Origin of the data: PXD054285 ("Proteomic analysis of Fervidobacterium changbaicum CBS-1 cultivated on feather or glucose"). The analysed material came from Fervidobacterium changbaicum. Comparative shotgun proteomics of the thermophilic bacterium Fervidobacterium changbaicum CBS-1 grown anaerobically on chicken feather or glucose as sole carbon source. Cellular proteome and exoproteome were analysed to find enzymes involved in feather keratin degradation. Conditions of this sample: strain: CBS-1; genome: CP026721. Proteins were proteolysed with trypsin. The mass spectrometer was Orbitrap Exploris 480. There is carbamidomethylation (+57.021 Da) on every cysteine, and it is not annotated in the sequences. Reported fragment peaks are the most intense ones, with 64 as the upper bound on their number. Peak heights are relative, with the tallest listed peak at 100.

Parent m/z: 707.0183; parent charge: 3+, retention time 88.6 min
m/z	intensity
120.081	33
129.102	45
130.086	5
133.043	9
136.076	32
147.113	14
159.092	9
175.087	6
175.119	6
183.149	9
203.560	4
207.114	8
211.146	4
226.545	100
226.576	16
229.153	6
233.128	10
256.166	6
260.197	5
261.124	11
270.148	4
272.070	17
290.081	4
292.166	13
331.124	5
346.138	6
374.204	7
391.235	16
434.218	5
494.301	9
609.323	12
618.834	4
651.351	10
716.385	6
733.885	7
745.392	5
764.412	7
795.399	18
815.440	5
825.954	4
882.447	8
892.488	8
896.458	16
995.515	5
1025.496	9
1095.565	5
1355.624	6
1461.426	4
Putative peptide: YKVPYLTNDETWDSFLK, secure, 99%
Mods: none
Formula: C100H143N21O30
Calculated mass: 2118.0310 Da
Precursor mass error: +1.0 ppm
Bond coverage: 11 of 16
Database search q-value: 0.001
Protein's organism: Fervidobacterium changbaicum
Measured neutral mass: 2118.033 Da
Order not shown by the fragments: Y1-K2, P4-Y5, T7-D9, S14-F15
Annotation:
120.081: Imm-F
129.102: y1-H2O
130.086: y1-NH3
136.076: Imm-Y
147.113: y1
159.092: Imm-W
260.197: y2
292.166: b2
331.124: int. TND
374.204: b3-NH3
391.235: b3
494.301: y4
609.323: y5
651.351: b5
795.399: y6
896.458: y7
1025.496: y8
1355.624: y11